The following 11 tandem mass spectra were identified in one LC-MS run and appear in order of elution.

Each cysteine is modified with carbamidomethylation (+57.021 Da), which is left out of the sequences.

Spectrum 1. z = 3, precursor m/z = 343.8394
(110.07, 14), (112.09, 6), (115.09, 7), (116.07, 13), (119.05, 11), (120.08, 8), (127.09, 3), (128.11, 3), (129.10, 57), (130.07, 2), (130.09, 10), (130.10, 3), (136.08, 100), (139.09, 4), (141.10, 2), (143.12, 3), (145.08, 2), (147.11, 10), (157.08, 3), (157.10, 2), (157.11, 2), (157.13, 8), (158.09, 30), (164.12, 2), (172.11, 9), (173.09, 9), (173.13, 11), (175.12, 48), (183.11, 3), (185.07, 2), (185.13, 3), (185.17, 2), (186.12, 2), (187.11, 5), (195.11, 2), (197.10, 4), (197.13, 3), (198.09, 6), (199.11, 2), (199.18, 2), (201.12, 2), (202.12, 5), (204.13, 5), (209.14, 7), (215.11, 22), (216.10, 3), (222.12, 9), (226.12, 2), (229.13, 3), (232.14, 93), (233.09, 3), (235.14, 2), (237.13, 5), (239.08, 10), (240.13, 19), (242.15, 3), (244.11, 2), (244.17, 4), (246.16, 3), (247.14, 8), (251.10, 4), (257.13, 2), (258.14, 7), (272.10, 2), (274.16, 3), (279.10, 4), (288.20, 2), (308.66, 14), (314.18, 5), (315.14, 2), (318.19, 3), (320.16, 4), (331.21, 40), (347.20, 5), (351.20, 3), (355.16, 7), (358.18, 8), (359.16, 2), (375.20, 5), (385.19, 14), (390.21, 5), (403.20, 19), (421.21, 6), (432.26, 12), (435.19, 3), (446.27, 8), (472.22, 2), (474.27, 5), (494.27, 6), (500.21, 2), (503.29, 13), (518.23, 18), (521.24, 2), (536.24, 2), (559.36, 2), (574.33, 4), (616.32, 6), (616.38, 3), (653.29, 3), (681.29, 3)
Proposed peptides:
1. EKYDYVGR - 99%
Molecular formula: C46H68N12O15 | Protein: Membrane-associated progesterone receptor component 2 (Pgrmc2, Q80UU9)
Annotation: 136.08 Imm-Y, 232.14 y2, 129.10 int VG-CO, 175.12 y1, 331.21 y3, 158.09 y1-NH3, 215.11 y2-NH3, 240.13 b2-H2O, 403.20 b3-H2O, 518.23 b4-H2O, 258.14 b2, 112.09 Imm-R-NH3, 494.27 y4, 421.21 b3, 314.18 y3-NH3, 279.10 int YD, 320.16 int YVG, 251.10 int YD-CO, 681.29 b5-H2O, 435.19 int DYVG, 536.24 b4, 157.11 y1-H2O, 157.10 int VG

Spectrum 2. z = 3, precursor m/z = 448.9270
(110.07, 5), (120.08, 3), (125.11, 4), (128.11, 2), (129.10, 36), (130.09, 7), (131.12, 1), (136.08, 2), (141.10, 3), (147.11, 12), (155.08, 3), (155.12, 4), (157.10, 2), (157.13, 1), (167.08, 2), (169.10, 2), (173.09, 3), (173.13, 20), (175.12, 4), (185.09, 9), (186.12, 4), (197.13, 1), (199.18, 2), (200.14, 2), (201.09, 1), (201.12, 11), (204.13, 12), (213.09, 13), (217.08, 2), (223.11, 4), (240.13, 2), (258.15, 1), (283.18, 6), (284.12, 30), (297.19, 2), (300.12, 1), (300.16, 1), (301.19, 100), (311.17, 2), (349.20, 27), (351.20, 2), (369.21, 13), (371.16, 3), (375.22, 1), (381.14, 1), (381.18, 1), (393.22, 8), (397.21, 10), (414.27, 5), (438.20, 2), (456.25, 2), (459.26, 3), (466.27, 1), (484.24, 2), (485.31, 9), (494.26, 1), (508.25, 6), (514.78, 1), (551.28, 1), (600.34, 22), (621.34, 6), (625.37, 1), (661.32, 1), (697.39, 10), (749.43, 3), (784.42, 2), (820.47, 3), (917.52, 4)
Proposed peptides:
1. VKAEPAKIDAFR - 90%
Molecular formula: C61H101N17O17 | Protein: Phosphoglycerate kinase 1 (Pgk1, P09411)
Annotation: 393.22 y3, 621.34 y5, 508.25 y4, 917.52 y8, 175.12 y1, 749.43 y6, 141.10 b3-H2O²⁺, 120.08 Imm-F, 820.47 y7, 459.26 y8²⁺, 311.17 y5²⁺, 375.22 y6²⁺, 514.78 y9-H2O²⁺

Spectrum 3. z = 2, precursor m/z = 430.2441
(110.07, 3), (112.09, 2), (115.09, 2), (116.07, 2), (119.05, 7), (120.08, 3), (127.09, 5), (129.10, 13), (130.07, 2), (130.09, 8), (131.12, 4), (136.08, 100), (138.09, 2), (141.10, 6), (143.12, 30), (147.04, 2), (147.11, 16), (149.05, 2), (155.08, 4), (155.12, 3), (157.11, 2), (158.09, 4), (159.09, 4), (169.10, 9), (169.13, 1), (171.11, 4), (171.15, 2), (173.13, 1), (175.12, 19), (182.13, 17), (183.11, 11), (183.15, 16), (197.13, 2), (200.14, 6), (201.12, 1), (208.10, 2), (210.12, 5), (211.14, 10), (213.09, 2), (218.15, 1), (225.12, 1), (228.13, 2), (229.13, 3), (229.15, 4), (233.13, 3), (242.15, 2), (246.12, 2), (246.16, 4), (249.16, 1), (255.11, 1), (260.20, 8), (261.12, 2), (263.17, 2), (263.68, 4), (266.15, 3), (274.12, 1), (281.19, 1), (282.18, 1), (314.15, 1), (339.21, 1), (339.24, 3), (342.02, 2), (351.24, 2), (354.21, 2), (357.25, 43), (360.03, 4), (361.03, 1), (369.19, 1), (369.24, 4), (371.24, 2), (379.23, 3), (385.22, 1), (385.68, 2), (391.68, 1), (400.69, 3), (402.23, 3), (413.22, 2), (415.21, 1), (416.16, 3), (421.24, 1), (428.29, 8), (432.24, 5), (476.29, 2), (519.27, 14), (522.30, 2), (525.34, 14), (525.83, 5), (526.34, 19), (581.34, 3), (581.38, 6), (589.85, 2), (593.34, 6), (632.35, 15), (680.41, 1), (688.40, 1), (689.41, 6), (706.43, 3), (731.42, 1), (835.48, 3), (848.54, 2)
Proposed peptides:
1. QVLSWAR - 90%
Molecular formula: C39H62N12O10 | Protein: Envoplakin (Evpl, Q9D952)
Annotation: 175.12 y1, 632.35 y5, 519.27 y4, 200.14 a2, 210.12 b2-H2O, 432.24 y3, 158.09 y1-NH3, 159.09 Imm-W, 246.16 y2, 229.13 y2-NH3, 112.09 Imm-R-NH3, 157.11 y1-H2O, 228.13 b2, 731.42 y6, 415.21 y3-NH3, 421.24 p-H2O²⁺

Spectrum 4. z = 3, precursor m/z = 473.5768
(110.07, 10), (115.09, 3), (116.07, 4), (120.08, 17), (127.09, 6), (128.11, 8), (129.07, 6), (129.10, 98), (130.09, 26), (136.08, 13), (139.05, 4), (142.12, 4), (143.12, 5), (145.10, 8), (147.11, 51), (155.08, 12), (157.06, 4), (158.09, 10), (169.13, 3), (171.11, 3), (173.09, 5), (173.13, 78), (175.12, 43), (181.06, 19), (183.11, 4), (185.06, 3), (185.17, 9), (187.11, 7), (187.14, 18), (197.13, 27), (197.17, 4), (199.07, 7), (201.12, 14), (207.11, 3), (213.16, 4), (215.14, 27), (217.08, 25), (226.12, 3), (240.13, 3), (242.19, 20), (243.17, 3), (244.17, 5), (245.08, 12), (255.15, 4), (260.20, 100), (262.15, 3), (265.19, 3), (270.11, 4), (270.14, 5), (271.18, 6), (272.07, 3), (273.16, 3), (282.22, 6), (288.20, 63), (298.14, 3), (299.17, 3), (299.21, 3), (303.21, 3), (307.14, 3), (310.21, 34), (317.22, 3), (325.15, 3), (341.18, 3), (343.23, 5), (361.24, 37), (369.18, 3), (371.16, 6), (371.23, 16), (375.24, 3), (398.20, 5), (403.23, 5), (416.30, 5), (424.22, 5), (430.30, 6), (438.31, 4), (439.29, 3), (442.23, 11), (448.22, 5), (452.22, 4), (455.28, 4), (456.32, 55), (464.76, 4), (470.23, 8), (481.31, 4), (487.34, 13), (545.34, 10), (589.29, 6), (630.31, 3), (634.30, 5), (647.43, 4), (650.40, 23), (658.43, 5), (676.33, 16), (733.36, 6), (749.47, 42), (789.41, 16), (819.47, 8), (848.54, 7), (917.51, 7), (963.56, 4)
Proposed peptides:
1. DESGIKLSDADLR - 99%
Molecular formula: C58H99N17O24 | Protein: Cytochrome P450 4B1 (Cyp4b1, Q64462)
Annotation: 288.20 y2, 175.12 y1, 217.08 a2, 789.41 y7, 676.33 y6, 245.08 b2, 158.09 y1-NH3, 917.51 y8, 589.29 y5, 271.18 y2-NH3, 403.23 y3, 307.14 b6-NH3²⁺, 630.31 b6

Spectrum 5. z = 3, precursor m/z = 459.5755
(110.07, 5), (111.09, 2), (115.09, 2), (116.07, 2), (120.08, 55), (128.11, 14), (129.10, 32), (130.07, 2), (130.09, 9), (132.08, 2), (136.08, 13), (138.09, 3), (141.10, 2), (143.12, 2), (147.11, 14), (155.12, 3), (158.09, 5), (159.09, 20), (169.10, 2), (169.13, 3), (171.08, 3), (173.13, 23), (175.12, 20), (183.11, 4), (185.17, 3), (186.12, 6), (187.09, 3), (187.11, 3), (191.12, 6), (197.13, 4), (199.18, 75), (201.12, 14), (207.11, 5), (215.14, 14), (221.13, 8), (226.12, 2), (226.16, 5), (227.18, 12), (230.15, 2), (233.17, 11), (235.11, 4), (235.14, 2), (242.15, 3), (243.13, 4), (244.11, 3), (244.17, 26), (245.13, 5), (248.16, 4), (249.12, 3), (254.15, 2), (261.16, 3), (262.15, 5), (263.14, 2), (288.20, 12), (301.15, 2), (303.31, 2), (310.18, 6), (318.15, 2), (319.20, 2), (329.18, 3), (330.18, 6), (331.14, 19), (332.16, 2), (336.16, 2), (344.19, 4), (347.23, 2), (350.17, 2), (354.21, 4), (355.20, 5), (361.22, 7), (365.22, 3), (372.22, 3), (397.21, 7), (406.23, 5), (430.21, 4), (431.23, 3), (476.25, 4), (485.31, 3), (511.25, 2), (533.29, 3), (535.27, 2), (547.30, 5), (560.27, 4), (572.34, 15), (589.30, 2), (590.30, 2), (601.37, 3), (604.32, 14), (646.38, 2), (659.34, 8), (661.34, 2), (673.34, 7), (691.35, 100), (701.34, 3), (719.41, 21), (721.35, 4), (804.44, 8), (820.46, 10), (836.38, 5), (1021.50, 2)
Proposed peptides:
1. LELGKDWESATK - 90%
Molecular formula: C61H97N15O21 | Protein: Protein mono-ADP-ribosyltransferase PARP4 (Parp4, E9PYK3)
Annotation: 129.10 y1-H2O, 159.09 Imm-W, 147.11 y1, 215.14 a2, 130.09 y1-NH3, 836.38 y7, 406.23 y4, 243.13 b2, 721.35 y6, 248.16 y2, 1021.50 y9, 116.07 y2-NH3²⁺, 511.25 y9²⁺, 319.20 y3, 230.15 y2-H2O, 535.27 y5

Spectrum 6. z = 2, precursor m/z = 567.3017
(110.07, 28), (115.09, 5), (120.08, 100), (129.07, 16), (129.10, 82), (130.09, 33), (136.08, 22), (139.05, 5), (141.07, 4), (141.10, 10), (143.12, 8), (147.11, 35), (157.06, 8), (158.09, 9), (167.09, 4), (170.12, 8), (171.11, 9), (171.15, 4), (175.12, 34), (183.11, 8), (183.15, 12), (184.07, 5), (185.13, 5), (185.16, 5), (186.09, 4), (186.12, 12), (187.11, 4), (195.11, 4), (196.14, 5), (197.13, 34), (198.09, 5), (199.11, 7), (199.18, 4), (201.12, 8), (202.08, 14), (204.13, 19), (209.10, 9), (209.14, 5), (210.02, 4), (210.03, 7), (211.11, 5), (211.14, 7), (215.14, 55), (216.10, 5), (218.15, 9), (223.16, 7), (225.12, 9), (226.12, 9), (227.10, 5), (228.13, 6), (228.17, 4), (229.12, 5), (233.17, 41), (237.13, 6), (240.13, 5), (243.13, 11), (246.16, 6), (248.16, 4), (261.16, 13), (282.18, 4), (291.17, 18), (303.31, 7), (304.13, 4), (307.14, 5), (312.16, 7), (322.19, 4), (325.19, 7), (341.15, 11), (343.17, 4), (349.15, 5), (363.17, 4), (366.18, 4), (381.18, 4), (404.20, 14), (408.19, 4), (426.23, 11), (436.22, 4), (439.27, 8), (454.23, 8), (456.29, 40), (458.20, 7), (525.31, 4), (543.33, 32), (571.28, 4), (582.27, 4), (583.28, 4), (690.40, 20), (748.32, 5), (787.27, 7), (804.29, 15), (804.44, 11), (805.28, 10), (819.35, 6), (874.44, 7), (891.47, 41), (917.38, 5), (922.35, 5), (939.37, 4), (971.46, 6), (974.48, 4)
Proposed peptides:
1. EISNFSPIAR - 99%
Molecular formula: C50H80N14O16 | Protein: Mitogen-activated protein kinase 13 (Mapk13, Q9Z1B7)
Annotation: 120.08 Imm-F, 215.14 a2, 891.47 y8, 456.29 y4, 175.12 y1, 543.33 y5, 690.40 y6, 804.44 y7, 243.13 b2, 225.12 b2-H2O, 158.09 y1-NH3, 439.27 y4-NH3, 874.44 y8-NH3, 312.16 b3-H2O, 246.16 y2, 349.15 int SNF, 282.18 int PIA, 525.31 y5-H2O

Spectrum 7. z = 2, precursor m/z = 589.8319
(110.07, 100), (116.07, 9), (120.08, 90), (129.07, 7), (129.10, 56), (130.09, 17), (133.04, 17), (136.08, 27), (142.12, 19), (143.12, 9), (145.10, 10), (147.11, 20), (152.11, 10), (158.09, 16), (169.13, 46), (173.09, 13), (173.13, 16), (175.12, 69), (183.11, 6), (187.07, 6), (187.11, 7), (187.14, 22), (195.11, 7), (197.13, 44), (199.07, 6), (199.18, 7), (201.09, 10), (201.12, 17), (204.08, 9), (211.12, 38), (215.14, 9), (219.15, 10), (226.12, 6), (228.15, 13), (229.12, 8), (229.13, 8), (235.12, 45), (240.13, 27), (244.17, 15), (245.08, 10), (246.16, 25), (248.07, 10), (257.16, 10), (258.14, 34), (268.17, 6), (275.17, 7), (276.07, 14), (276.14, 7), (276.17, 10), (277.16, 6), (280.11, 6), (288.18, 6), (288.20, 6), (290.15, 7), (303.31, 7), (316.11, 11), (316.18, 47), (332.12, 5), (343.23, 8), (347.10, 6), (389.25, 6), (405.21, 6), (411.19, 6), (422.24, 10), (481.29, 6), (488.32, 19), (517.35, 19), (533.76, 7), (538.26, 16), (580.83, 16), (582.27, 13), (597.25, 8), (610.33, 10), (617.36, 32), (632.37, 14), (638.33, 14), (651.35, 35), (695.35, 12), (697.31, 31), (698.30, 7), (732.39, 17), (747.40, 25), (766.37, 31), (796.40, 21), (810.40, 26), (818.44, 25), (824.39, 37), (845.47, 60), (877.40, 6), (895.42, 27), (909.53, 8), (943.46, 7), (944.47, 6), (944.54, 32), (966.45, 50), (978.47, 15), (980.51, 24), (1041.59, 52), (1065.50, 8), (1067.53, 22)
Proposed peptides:
1. HPVLDESLIR - 99%
Molecular formula: C52H87N15O16 | Protein: SUN domain-containing protein 1 (Sun1, Q9D666)
Annotation: 110.07 Imm-H, 175.12 y1, 845.47 y7, 1041.59 y9, 316.18 b3-H2O, 235.12 b2, 617.36 y5, 944.54 y8, 488.32 y4, 732.39 y6, 158.09 y1-NH3, 580.83 p-H2O²⁺, 288.20 y2
Likely interfering peptide: ARPPSEGEFVDCFQK [z=3] - 147.11 y1, 228.15 b2, 275.17 y2, 422.24 y3, 582.27 y4, 638.33 b6, 695.35 b7, 824.39 b8

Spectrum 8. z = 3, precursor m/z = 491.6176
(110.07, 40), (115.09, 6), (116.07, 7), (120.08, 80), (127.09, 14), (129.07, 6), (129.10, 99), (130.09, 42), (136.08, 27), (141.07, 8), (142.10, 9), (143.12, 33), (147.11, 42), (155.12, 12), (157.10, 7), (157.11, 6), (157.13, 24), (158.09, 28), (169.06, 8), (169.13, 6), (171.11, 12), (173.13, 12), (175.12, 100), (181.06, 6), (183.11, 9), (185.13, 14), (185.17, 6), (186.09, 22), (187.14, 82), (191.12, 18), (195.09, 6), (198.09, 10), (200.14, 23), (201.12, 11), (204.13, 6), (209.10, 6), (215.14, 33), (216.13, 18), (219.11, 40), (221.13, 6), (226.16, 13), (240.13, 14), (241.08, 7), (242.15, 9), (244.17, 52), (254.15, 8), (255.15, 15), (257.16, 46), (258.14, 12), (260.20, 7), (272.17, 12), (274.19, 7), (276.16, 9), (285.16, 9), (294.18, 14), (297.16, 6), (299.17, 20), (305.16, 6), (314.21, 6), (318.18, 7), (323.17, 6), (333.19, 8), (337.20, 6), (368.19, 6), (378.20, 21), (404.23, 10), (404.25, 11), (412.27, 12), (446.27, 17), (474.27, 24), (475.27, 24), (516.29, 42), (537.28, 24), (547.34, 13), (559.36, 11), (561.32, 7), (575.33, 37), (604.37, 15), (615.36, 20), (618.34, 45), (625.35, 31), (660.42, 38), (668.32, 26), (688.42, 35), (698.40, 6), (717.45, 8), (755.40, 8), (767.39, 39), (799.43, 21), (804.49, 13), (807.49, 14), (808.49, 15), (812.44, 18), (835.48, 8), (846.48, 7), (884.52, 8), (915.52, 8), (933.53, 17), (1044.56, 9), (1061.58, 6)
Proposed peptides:
1. IANLQESLLSKEK - 90%
Molecular formula: C64H113N17O22 | Protein: Centrosomal protein of 135 kDa (Cep135, Q6P5D4)
Annotation: 129.10 y1-H2O, 130.09 y1-NH3, 147.11 y1, 157.13 a2, 299.17 b3, 933.53 y8, 604.37 y5, 185.13 b2, 804.49 y7, 258.14 y2-H2O, 404.25 y3, 1044.56 y9-NH3, 276.16 y2, 717.45 y6, 915.52 y8-H2O, 1061.58 y9

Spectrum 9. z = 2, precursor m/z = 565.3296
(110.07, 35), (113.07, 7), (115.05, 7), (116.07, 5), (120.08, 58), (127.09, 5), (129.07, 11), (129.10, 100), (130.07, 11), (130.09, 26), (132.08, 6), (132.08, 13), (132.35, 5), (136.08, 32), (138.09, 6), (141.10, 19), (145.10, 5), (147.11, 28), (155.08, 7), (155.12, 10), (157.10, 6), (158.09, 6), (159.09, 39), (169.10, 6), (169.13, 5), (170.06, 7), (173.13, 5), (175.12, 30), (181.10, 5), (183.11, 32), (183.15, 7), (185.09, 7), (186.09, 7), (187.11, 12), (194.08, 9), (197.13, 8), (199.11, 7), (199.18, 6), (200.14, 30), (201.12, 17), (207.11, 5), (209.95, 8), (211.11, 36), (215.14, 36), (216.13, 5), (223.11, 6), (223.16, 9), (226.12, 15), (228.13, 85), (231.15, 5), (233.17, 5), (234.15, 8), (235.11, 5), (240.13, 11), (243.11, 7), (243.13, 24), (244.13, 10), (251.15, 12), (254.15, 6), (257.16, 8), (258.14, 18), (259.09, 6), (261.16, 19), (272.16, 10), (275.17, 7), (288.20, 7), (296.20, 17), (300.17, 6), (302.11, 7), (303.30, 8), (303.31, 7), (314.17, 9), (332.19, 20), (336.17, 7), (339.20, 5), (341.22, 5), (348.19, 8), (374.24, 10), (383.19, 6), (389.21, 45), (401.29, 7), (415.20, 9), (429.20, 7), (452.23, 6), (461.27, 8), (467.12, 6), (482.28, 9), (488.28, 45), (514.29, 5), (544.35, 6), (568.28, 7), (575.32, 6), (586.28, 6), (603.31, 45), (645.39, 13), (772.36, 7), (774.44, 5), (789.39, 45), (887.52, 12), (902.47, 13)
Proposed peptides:
1. IEELTGLLNK - 90%
Molecular formula: C50H88N12O17 | Protein: Liprin-beta-2 (Ppfibp2, O35711)
Annotation: 129.10 y1-H2O, 215.14 a2, 147.11 y1, 130.09 y1-NH3, 243.13 b2, 261.16 y2, 645.39 y6, 887.52 y8, 244.13 y2-NH3, 374.24 y3, 544.35 y5
Likely interfering peptide: LNIWDVGGQK [z=2] - 228.13 b2, 275.17 y2, 332.19 y3, 341.22 b3, 389.21 y4, 488.28 y5, 603.31 y6, 789.39 y7, 902.47 y8

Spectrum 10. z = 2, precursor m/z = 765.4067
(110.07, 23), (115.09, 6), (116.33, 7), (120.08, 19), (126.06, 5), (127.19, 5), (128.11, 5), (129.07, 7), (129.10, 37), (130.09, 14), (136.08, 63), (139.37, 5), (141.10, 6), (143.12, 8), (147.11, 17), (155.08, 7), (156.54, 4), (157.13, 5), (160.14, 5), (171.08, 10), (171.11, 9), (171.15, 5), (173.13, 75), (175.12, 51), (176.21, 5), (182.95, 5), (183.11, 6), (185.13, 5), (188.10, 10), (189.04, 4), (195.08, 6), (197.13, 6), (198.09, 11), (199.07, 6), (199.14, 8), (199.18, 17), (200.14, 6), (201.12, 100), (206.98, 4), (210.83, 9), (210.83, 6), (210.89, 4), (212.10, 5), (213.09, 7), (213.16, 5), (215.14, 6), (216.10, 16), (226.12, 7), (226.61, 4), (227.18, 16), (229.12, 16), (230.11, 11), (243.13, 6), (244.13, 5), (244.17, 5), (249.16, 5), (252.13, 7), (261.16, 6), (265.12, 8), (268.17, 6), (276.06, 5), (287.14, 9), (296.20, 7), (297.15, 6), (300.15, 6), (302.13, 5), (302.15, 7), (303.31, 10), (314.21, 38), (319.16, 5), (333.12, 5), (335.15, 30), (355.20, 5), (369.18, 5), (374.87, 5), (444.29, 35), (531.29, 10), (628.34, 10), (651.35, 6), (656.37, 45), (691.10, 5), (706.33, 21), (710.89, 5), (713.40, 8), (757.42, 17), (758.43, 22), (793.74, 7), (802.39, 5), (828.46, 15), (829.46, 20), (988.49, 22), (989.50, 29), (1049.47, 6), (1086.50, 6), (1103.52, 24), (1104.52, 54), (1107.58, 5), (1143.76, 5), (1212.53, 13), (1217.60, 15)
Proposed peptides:
1. SILLDCATPDAVVR - 99%
Molecular formula: C65H112N18O22S | Protein: E3 ubiquitin-protein ligase RNF213 (Rnf213, E9Q555)
Annotation: 201.12 b2, 173.13 a2, 175.12 y1, 656.37 y6, 314.21 b3, 444.29 y4, 1103.52 y10, 988.49 y9, 757.42 y7, 828.46 y8, 296.20 b3-H2O, 183.11 b2-H2O, 333.12 int CAT
Likely interfering peptide: NTALETLHQNSITQVSIYEVDKQDCR [z=4] - 216.10 b2, 287.14 b3, 335.15 y2, 706.33 y5, 1049.47 y8, 1212.53 y9

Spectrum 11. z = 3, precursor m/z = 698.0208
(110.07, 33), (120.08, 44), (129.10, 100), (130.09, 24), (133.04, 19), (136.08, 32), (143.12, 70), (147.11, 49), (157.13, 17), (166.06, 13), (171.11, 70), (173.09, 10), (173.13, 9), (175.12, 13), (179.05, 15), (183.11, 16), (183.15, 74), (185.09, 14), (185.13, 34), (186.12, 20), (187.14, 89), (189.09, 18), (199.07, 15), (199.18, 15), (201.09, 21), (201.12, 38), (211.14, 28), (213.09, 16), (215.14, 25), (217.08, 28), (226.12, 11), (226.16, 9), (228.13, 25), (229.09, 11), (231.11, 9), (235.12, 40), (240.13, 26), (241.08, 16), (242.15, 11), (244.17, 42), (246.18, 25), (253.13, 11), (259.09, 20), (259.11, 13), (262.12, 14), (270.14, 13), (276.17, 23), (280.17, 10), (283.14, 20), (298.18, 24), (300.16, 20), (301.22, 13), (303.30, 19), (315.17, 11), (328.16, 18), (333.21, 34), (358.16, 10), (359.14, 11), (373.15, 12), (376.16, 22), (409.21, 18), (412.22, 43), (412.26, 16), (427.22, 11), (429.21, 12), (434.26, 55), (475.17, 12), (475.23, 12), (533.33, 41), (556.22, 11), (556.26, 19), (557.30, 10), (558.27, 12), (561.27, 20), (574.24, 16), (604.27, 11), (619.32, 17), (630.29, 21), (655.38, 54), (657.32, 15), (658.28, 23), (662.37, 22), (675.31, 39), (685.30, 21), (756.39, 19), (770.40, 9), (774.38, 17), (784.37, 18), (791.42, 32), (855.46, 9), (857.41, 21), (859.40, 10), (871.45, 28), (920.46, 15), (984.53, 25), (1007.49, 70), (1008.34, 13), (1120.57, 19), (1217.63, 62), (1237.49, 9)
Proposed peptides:
1. VAEFNNVTPLSEEEVTSVK - 99%
Molecular formula: C91H146N22O34 | Protein: Microtubule-associated protein 4 (Map4, P27546)
Annotation: 129.10 y1-H2O, 1007.49 y9, 143.12 a2, 171.11 b2, 1217.63 y11, 434.26 y4, 147.11 y1, 120.08 Imm-F, 412.22 int NVTP, 533.33 y5, 675.31 b6, 333.21 y3, 791.42 y7, 246.18 y2, 298.18 int VTP, 130.09 y1-NH3, 658.28 b6-NH3, 662.37 y6, 376.16 int FNN, 685.30 int PLSEEE, 857.41 b8-H2O, 561.27 b5, 300.16 b3, 1120.57 y10, 556.26 int PLSEE, 328.16 int NNV, 774.38 b7, 920.46 y8, 429.21 b4-H2O, 475.17 int SEEE, 475.23 int FNNV, 315.17 int NVT, 427.22 int PLSE, 280.17 int VTP-H2O, 358.16 int EEV
Likely interfering peptide: HFIMQVVCEATQCPDTR [z=3] - 175.12 y1, 276.17 y2, 657.32 b5, 756.39 b6, 855.46 b7, 1237.49 y10

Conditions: Source species: Mus musculus. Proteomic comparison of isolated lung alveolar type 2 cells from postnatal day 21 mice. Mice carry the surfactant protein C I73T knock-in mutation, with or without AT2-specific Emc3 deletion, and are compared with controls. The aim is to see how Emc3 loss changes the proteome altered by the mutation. AT2 cells isolated, proteins extracted by MPLEx, reduced, alkylated, trypsin digested, C18 desalted; nanoLC (70 cm C18) on Q Exactive HF-X, data-dependent HCD, label-free. Conditions of this sample: strain: C57BL/6J; material: isolated lung alveolar type 2 cells; genotype: wild type (WT/CreERT). Protease: trypsin. The experiment used HCD for fragmentation.